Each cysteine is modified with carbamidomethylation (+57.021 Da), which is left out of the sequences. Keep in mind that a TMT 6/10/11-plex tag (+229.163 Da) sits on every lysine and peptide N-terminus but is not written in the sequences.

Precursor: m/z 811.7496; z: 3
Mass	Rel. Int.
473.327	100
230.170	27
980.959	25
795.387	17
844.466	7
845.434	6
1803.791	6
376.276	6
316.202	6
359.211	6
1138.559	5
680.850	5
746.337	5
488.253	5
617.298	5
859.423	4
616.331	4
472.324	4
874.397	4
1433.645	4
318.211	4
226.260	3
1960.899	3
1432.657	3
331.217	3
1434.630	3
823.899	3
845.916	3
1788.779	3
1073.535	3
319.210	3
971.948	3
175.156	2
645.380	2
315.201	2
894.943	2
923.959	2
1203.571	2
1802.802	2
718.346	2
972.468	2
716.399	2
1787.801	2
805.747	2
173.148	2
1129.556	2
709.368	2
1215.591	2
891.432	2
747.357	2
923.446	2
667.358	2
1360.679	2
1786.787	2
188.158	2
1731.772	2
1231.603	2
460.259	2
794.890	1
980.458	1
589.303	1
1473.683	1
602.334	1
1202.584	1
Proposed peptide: EEEEQKEGGDGAAGDPK (confidence 99%)
Intensity explained: 73%; Organism: Homo sapiens; Observed mass: 2432.227 Da
Peak annotations: y(2)+ at 473.327, intact tag at 230.170, b(15)++ at 980.959, b(10)++ at 795.387, y(7)+ at 844.466, y(1)+ at 376.276, b(1)+ at 359.211, b(7)++ at 680.850, b(4)+ at 746.337, b(2)+ at 488.253, b(3)+ at 617.298, b(12)++ at 859.423, b(6)++ at 616.331, b(5)+ at 874.397, b(15)+ at 1960.899, a(1)+ at 331.217, b(11)++ at 823.899, y(10)+ at 1073.535, b(15)-H2O++ at 971.948, y(4)+ at 645.380, b(13)++ at 894.943, a(4)+ at 718.346, precursor-H2O+++ at 805.747, b(8)++ at 709.368, b(14)++ at 923.446, b(7)+ at 1360.679, a(2)+ at 460.259, a(3)+ at 589.303, y(11)+ at 1202.584

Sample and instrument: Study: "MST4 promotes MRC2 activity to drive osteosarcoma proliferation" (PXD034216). Source species: Homo sapiens. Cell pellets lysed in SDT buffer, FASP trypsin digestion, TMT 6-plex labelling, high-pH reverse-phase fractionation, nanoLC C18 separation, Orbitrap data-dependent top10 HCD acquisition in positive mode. Experimental condition: strain: SaOS-2; material: osteosarcoma cells; tmt mix: MST4 overexpression and empty vector control, three replicates each. Digestion enzyme: trypsin. Spectra were recorded on Orbitrap Fusion using HCD fragmentation.